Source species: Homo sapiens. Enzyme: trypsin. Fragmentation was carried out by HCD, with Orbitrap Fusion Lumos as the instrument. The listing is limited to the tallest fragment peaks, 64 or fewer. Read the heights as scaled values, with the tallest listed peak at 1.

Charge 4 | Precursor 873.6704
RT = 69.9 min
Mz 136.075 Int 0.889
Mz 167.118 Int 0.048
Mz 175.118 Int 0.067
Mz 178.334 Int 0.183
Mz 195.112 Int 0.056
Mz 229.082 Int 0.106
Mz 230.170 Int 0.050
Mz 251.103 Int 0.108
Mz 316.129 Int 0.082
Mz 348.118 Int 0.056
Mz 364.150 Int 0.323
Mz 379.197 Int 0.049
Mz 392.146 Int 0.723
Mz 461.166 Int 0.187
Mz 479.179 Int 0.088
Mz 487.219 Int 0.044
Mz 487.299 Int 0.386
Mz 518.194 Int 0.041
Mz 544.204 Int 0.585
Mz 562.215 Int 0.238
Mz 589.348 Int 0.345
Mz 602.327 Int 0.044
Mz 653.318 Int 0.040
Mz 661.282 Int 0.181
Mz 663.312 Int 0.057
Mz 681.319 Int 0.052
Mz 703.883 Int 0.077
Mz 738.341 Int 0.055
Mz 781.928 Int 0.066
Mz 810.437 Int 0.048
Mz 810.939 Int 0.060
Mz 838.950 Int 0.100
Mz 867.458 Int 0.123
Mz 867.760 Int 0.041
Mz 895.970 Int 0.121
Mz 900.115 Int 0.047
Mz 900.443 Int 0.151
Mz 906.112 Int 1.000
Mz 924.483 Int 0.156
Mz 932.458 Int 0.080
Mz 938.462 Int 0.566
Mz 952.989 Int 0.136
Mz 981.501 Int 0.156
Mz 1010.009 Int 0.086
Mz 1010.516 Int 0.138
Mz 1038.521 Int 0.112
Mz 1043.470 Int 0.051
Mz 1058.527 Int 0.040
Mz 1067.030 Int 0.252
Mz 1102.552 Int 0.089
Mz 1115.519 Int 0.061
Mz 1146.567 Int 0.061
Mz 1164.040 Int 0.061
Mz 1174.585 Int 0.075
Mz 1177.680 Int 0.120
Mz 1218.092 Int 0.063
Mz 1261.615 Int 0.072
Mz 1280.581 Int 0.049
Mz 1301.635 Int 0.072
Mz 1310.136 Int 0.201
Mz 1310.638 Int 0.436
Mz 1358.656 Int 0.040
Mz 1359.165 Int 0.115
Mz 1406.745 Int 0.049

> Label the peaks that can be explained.
906.112 is y29^3; 136.075 is immonium Y; 392.146 is b3; 938.462 is y30^3; 1310.638 is y28^2 iso1; 487.299 is y4; 589.348 is y8^2; 364.150 is a3; 1067.030 is y22^2; 562.215 is b5-H2O; 1310.136 is y28^2; 461.166 is b4-H2O; 661.282 is b6-H2O; 924.483 is y17^2; 981.501 is y19^2; 1010.516 is y20^2 iso1; 952.989 is y18^2; 867.458 is y15^2; 895.970 is y16^2; 1177.680 is y8; 1359.165 is y29^2 iso1; 1038.521 is y21^2; 251.103 is int YS; 229.082 is b2; 838.950 is y14^2; 1102.552 is y23^2; 479.179 is b4; 1010.009 is y20^2; 703.883 is y10^2; 1174.585 is y25^2; 1261.615 is y27^2; 1301.635 is y28-NH3^2; 175.118 is y1; 781.928 is y12^2; 1218.092 is y26^2; 810.939 is y13^2 iso1; 195.112 is int PP; 230.170 is cleaved tag; 379.197 is int PPPS; 1406.745 is y10; 810.437 is y13^2; 167.118 is int PP-CO; 602.327 is y5; 1358.656 is y29^2; 1058.527 is y22-NH3^2

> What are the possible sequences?
[+42.0106]-ADYSTVPPPSSGSAGGGGGGGGGGGVNDAFK[+229.1629]DALQR, 99%

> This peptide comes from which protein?
Far upstream element-binding protein 1 (FUBP1, Q96AE4), residues 2 to 37.

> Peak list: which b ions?
b2, b3 and b4.